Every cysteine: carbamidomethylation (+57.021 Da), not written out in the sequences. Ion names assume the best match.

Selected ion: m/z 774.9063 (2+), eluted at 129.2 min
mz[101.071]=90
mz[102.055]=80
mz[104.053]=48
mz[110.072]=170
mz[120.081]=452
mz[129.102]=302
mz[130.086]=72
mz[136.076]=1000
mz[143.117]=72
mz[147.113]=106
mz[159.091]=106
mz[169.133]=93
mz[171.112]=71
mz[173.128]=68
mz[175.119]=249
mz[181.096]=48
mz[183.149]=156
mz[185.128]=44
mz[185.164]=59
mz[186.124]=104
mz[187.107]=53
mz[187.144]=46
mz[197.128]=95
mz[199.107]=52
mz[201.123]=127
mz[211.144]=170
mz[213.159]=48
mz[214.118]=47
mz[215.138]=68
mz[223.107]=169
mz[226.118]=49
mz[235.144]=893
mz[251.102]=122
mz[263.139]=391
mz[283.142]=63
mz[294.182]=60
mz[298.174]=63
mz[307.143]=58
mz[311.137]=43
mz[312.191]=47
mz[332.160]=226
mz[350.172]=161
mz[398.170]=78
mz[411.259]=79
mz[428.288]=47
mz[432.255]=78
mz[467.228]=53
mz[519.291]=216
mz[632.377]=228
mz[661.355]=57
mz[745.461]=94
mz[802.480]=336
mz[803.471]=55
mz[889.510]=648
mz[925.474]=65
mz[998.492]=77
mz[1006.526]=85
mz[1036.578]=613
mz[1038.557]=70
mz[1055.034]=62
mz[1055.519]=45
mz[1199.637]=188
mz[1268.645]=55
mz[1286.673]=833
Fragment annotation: 175.119 is y1 | 432.255 is y4 | 519.291 is y5 | 632.377 is y6 | 745.461 is y7 | 802.480 is y8 | 889.510 is y9 | 1036.578 is y10 | 1199.637 is y11 | 1286.673 is y12 | 263.139 is b2 | 350.172 is b3 | 332.160 is b3-H2O | 235.144 is a2 | 143.117 is int(GL-CO) | 171.112 is int(GL) | 173.128 is int(LS-CO) | 187.107 is int(VS) | 201.123 is int(LS) | 223.107 is int(SY-CO) | 251.102 is int(SY) | 283.142 is int(YF-CO) | 311.137 is int(YF) | 398.170 is int(SYF) | 120.081 is Imm-F | 136.076 is Imm-Y
Possible sequences: {"YVSYFSGLLSGSIR": "99%"}
Modified residues: none
Molecular formula: C72H109N17O21
Calculated mass: 1547.7984 Da
Cleavages seen: 10 of 13
Protein match: Tensin-2 (Tns2, Q8CGB6)
Protein's organism: Mus musculus
Stretches of unproven order: Y1-V2, G11-I13

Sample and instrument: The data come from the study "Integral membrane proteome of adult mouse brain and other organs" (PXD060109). This sample is of Mus musculus origin. Conditions of this sample: genotype: wild type; material: bladder; extract: integral membrane fraction (carbonate-extracted); time: adult. The digestion used trypsin.